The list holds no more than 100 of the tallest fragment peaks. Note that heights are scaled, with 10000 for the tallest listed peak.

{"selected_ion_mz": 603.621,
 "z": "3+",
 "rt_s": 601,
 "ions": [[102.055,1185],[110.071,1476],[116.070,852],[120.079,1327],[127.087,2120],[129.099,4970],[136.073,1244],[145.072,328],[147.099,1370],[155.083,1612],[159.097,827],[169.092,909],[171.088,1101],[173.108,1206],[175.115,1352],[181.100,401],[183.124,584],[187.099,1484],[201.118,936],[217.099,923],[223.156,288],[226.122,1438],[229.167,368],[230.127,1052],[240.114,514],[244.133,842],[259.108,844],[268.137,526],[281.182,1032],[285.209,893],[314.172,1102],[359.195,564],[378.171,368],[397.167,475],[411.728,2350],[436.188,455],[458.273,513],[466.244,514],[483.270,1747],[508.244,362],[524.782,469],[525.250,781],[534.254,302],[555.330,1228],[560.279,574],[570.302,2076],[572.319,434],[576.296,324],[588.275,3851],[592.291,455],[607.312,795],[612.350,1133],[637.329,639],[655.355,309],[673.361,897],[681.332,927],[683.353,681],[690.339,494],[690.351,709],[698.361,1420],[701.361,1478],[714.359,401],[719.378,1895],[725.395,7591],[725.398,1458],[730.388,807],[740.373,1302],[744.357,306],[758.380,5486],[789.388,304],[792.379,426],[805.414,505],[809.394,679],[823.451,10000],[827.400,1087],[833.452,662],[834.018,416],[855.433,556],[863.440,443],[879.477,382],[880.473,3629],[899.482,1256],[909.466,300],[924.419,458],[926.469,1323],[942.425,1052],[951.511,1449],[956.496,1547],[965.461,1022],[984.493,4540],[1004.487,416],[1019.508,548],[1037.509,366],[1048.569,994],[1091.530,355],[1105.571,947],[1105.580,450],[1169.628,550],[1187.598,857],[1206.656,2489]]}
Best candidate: TKYDVM(+15.99)IDEQSPRPN
Match confidence: very likely
Modified residues: oxidation on M6
Molecular formula: C76H121N21O28S
Calculated monoisotopic mass: 1807.8411 Da
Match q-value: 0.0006
Precursor neutral mass: 1807.841 Da
Cleavage: one end was not made by the enzyme
Residues the ladder does not order: T1-D4, M6-I7, P12-N15
Annotation: 483.270 = y4 | 570.302 = y5 +S | 698.361 = y6 +Q | 827.400 = y7 +E | 942.425 = y8 +D | 508.244 = b4 | 607.312 = b5 +V | 466.244 = y4-NH3 | 681.332 = y6-NH3 | 809.394 = y7-H2O | 924.419 = y8-H2O | 1037.509 = y9-H2O | 690.351 = b6-CH4SO | 102.055 = immonium E | 136.073 = immonium Y

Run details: Enzyme: trypsin.